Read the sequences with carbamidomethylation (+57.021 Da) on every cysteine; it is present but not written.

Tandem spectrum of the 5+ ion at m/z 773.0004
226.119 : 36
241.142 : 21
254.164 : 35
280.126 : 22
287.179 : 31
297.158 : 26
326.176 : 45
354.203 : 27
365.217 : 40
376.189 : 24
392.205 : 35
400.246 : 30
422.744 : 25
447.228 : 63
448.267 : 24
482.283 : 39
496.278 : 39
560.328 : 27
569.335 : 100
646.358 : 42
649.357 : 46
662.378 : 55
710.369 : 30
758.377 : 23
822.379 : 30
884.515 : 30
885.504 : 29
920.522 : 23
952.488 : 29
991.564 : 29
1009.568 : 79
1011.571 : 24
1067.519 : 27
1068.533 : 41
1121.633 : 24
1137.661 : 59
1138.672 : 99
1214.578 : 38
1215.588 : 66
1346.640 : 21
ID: LAVDFPDLPDPQAMFDIEYFRKDPRPFFKFAK (weak)
Observed mass: 3859.966 Da
Fragment assignments: [(365.217, "y3"), (884.515, "y7"), (1137.661, "y9"), (569.335, "y9(2+)"), (758.377, "b7")]

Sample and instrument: Taxon: Homo sapiens. Conditions of this sample: material: recombinant Sirt1; treatment: DSBU cross-linking; extract: AspN and trypsin digest. The proteins were cleaved with trypsin.